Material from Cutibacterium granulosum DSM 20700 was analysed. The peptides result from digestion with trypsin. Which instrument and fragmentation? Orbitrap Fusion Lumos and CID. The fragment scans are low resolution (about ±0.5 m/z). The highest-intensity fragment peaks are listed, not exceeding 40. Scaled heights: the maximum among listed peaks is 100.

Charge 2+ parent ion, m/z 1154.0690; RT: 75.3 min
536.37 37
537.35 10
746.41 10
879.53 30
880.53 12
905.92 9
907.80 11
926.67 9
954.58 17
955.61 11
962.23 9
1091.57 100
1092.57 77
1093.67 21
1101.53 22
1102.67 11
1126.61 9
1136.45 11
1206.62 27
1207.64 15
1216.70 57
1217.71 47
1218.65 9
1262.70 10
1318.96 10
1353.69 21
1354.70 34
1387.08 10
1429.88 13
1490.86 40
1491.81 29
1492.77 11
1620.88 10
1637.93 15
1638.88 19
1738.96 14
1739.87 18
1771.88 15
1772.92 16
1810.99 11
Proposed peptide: ALEALATFHFDPDEVDFLTR
Confidence in the match: 0.99
Alternative assignments: n/a
Theoretical neutral mass: 2306.1219 Da; Mass error: +0.7 ppm; Intensity explained: 78%; Cleavages seen: 9 of 19; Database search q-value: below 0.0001; Residues whose order the peaks leave open: A1-A4, L5-A6, P12-D13, E14-D16, F17-R20
Fragment assignments: y4 536.37, y7 879.53, y9 1091.57, y10 1206.62, y11 1353.69, y12 1490.86, y13 1637.93, y14 1738.96, y16++ 962.23, b9 954.58, b10 1101.53, b11 1216.70, b16 1771.88, y13-NH3 1620.88, b15-H2O 1638.88, y4 isotope 537.35, y7 isotope 880.53, b9 isotope 955.61, y9 isotope 1092.57, b10 isotope 1102.67, y10 isotope 1207.64, b11 isotope 1217.71, y12 isotope 1491.81, y14 isotope 1739.87, b16 isotope 1772.92